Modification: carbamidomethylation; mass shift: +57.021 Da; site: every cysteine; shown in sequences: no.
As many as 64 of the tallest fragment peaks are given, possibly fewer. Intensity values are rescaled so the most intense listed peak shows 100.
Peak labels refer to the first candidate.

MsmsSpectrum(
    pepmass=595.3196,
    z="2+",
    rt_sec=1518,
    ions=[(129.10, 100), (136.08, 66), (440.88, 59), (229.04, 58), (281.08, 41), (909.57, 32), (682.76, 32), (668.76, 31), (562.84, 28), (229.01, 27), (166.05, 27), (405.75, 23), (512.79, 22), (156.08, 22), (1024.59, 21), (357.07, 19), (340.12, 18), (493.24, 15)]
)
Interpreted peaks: y1 +M[Oxidation] (166.05), y2 +D (281.08), b7(2+) (405.75), b8 +V (909.57), b9 +D (1024.59), b9(2+) (512.79)
Leading candidate: KNVRAQLVDM[Oxidation] (fairly confident, 90%)
Formula: C49H88N16O16S
Theoretical neutral mass: 1188.6285 Da
Mass error: -3.2 ppm
Share of listed intensity explained: 26%
Cleavages seen: 3 of 9
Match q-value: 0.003
Taxon: Homo sapiens
Observed mass: 1188.625 Da
Stretches of unproven order: K1-L7

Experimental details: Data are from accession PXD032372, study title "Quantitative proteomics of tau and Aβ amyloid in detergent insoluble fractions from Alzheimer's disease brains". The material is from Homo sapiens. Conditions of this sample: material: frontal cortex; clinical group: Alzheimer's disease. Enzymatic digestion was performed using Lys-N. For these measurements the instrument was Orbitrap Eclipse and fragmentation was done by HCD.